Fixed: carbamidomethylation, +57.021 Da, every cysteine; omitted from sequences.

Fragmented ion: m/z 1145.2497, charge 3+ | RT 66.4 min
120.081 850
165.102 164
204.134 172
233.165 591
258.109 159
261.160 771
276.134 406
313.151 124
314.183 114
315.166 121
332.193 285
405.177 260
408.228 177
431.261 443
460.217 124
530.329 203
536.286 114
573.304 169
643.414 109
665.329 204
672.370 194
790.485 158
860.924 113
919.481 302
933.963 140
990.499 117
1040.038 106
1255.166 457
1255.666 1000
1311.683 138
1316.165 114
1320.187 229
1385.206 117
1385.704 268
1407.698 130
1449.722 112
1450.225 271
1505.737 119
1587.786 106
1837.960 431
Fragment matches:
m/z 120.081: immonium F
m/z 204.134: y2
m/z 233.165: a2
m/z 258.109: internal-QE
m/z 261.160: b2
m/z 276.134: internal-FQ
m/z 313.151: internal-PNT
m/z 314.183: y3-H2O
m/z 315.166: y3-NH3
m/z 332.193: y3
m/z 405.177: internal-FQE
m/z 408.228: b3
m/z 431.261: y4
m/z 460.217: internal-PNTF
m/z 530.329: y5
m/z 536.286: b4
m/z 573.304: internal-PNTFL
m/z 643.414: y6
m/z 665.329: b5
m/z 672.370: internal-PNTFLV
m/z 790.485: y7
m/z 919.481: y16++
m/z 1255.166: y22++
m/z 1255.666: y22++ isotope
m/z 1385.206: y24++
m/z 1385.704: y24++ isotope
m/z 1449.722: y25++
m/z 1450.225: y25++ isotope
m/z 1837.960: y16
Peptide: FLFQEMEPNTFLVPHHLDADYVFLVVQGK (prob. 90%)
Elemental formula: C163H237N37O43S
Theoretical neutral mass: 3432.7217 Da
Precursor error: +1.6 ppm
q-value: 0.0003
Protein's organism: Brassica napus
Precursor neutral mass: 3432.727 Da
Order not fixed by the main ion series: F1-L2, M6-E7, P8-V13, P14-V22, G28-K29

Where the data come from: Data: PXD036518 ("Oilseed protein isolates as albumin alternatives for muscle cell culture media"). Sample conditions: organism: Brassica napus; material: rapeseed protein isolate; extract: alkaline extraction, acid precipitation, soluble at pH 7.2, ultrafiltration 3 kDa. The enzyme used for digestion was trypsin. Acquired on Orbitrap Exploris 480 with HCD.